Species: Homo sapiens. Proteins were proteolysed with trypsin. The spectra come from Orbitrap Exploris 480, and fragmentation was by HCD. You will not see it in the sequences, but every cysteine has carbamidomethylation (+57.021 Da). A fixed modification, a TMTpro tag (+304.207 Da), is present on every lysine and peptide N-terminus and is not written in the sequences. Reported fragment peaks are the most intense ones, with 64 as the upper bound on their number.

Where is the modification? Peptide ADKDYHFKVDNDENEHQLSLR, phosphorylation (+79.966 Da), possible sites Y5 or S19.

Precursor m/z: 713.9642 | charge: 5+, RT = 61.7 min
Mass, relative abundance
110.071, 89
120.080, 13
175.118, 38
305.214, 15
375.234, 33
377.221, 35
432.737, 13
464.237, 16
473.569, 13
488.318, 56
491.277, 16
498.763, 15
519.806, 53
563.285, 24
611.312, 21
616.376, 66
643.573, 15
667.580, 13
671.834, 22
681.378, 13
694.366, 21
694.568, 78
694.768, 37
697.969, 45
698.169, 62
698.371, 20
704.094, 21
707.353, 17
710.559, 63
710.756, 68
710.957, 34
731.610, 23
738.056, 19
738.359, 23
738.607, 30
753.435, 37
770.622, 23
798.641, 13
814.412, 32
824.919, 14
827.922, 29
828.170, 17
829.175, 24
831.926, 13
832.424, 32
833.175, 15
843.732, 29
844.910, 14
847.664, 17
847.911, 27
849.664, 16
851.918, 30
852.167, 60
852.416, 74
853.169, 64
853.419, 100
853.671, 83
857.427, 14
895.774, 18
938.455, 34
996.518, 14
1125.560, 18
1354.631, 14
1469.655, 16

The assignment to Y5 agrees with y4 at 488.318, y5 at 616.376 and y6 at 753.435, while the assignment to S19 does not. ADKDY[Phospho]HFKVDNDENEHQLSLR, with Y5 as the site.

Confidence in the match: secure
What each peak is: immonium H (110.071); immonium F (120.080); y1 (175.118); cleaved tag (305.214); y3 (375.234); y6++ (377.221); y7-H2O++ (432.737); b6+++ (473.569); y4 (488.318); b2 (491.277); y8++ (498.763); b4++ (519.806); y9++ (563.285); y5 (616.376); prec-H3PO4^5 (694.366); prec-H3PO4^5 13C (694.568); prec-H3PO4^5 13C2 (694.768); prec-NH3^5 (710.559); prec-NH3^5 13C (710.756); prec-NH3^5 13C2 (710.957); b10+++ (738.056); y6 (753.435); b12+++ (814.412); b13+++ (857.427); b15+++ (938.455); y8 (996.518); y9 (1125.560); y11 (1354.631); y12 (1469.655)